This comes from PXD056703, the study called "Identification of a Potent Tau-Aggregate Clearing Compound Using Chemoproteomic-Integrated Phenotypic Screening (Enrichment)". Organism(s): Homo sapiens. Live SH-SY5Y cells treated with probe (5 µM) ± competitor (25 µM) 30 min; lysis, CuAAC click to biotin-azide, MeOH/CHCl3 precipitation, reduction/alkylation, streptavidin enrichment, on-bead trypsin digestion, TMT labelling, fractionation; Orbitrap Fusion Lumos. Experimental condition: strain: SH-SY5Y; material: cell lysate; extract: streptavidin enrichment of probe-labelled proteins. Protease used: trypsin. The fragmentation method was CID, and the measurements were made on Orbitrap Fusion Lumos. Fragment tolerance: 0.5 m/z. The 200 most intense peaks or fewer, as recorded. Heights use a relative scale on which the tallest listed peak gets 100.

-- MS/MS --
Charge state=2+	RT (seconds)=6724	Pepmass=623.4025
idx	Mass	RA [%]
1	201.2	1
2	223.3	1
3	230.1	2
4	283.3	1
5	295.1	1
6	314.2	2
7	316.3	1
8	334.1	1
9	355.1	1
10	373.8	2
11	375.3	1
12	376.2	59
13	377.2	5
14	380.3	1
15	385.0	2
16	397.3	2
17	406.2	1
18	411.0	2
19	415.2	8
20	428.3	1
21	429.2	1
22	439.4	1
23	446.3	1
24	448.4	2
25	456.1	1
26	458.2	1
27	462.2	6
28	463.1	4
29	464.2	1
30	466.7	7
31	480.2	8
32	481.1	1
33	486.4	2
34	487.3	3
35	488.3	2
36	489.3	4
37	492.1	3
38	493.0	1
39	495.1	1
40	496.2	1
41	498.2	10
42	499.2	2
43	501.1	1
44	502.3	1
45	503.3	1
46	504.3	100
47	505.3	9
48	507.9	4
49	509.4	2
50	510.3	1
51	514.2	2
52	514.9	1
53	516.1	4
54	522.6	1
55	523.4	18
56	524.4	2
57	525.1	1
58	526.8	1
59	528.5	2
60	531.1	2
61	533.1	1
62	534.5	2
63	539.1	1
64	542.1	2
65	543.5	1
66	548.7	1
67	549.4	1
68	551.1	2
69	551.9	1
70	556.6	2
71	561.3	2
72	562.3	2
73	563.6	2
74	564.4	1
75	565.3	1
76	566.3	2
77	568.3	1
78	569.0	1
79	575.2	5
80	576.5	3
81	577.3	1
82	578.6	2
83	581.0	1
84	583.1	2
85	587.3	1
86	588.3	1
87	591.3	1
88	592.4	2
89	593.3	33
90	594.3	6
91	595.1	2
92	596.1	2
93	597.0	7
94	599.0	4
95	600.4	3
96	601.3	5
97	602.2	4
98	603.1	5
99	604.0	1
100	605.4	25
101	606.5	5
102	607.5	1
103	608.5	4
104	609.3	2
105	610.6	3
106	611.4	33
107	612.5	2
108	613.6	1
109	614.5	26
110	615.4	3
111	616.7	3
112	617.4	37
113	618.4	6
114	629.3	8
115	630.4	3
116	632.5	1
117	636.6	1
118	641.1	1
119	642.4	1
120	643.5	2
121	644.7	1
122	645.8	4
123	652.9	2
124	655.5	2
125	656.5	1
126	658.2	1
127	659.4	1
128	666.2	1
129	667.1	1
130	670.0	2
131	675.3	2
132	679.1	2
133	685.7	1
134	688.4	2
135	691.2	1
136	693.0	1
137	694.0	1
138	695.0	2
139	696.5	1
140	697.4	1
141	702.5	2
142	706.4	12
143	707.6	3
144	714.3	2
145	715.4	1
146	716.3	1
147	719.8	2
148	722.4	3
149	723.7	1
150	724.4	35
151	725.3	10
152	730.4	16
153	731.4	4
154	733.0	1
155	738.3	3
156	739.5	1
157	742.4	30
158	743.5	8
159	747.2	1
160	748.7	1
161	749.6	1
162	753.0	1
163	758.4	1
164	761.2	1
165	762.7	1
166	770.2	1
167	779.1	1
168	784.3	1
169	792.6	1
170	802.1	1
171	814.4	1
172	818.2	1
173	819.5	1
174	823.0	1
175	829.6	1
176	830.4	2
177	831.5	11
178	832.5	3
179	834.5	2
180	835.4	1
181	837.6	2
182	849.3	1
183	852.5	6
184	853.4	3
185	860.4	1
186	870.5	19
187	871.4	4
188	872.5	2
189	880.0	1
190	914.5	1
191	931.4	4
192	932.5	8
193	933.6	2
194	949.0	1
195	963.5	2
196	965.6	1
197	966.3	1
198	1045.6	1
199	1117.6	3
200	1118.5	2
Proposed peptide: SILTTLIQK[TMT6plex] (0.99)
PTMs: a TMT 6/10/11-plex tag on K9 | Elemental formula: C54[13C]4H105N12[15N]O16 | Monoisotopic mass: 1244.7907 Da | Mass error: -0.2 ppm | Share of listed intensity explained: 53% | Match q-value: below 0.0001
Peak annotations: 314.2 b3 | 376.2 y1 | 377.2 y1 13C | 415.2 b4 | 466.7 y6++ | 487.3 y2-NH3 | 498.2 b5-H2O | 499.2 b5-H2O 13C | 504.3 y2 | 505.3 y2 13C | 523.4 y7++ | 601.3 a6 | 614.5 p-H2O++ | 617.4 y3 | 618.4 y3 13C | 629.3 b6 | 630.4 b6 13C | 724.4 b7-H2O | 725.3 b7-H2O 13C | 730.4 y4 | 731.4 y4 13C | 742.4 b7 | 743.5 b7 13C | 831.5 y5 | 832.5 y5 13C | 852.5 b8-H2O | 870.5 b8 | 871.4 b8 13C | 932.5 y6 | 933.6 y6 13C